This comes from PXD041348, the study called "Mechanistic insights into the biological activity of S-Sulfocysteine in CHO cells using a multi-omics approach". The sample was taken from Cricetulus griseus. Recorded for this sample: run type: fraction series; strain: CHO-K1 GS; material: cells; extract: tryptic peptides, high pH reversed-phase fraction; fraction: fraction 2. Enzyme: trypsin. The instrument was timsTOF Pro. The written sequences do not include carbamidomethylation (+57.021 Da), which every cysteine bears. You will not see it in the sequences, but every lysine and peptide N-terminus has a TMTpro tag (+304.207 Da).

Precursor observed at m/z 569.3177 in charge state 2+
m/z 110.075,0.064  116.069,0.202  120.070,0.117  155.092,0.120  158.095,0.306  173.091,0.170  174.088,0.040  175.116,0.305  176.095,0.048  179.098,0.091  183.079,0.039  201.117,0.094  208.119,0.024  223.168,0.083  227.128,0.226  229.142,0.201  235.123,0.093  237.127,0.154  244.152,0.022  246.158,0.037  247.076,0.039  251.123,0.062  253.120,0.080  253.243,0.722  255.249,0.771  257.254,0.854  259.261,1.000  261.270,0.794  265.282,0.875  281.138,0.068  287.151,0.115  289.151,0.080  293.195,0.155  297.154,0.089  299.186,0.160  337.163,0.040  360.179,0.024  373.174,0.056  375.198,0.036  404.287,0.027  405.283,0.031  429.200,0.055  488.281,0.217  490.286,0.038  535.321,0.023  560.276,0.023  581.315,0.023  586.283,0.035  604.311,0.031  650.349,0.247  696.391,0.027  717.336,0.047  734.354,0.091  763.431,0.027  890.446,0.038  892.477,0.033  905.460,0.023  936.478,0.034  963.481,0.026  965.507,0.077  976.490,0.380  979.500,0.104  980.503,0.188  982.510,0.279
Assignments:
m/z 175.116: y1+
m/z 246.158: y2+
m/z 375.198: y3+
m/z 488.281: y4+
m/z 734.354: y6+
m/z 404.287: b1+
m/z 535.321: b2+
m/z 650.349: b3+
m/z 763.431: b4+
m/z 892.477: b5+
m/z 158.095: y1-NH3+
m/z 586.283: y5-NH3+
Assignment: VMDLEAR
Assignment confidence: highly likely
Close rivals: n/a
Molecular formula: C42[13C]7H85N11[15N]2O15S; Theoretical neutral mass: 1136.6184 Da; Precursor error: +2.1 ppm; Intensity explained: 13%; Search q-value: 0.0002; Residues the ladder does not order: none